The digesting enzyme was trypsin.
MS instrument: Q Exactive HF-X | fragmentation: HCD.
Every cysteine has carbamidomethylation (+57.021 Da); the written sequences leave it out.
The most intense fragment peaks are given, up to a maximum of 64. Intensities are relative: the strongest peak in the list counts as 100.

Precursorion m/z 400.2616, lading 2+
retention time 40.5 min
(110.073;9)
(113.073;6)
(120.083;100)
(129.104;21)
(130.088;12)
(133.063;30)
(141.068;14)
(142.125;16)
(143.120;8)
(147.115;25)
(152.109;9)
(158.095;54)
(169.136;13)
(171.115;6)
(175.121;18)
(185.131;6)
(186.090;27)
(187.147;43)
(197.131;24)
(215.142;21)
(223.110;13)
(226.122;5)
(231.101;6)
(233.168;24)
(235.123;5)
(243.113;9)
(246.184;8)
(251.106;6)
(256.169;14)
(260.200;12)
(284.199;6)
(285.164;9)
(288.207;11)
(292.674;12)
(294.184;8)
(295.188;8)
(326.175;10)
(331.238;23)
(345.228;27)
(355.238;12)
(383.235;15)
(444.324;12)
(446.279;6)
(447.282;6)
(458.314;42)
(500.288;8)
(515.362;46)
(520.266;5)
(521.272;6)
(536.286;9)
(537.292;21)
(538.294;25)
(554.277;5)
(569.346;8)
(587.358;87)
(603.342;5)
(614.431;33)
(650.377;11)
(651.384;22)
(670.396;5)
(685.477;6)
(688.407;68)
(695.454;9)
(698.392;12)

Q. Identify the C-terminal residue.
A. K, that is, lysine.

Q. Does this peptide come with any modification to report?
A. Negative.

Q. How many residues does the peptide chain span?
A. It contains 8 residues.

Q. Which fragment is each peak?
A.
- 147.12: y1
- 260.20: y2
- 331.24: y3
- 444.32: y4
- 515.36: y5
- 614.43: y6
- 186.09: b2
- 129.10: y1-H2O
- 130.09: y1-NH3
- 158.10: a2
- 256.17: internal-AIA
- 284.20: internal-VAI
- 355.24: internal-AVAI

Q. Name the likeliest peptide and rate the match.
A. NAVAIALK, secure, 99%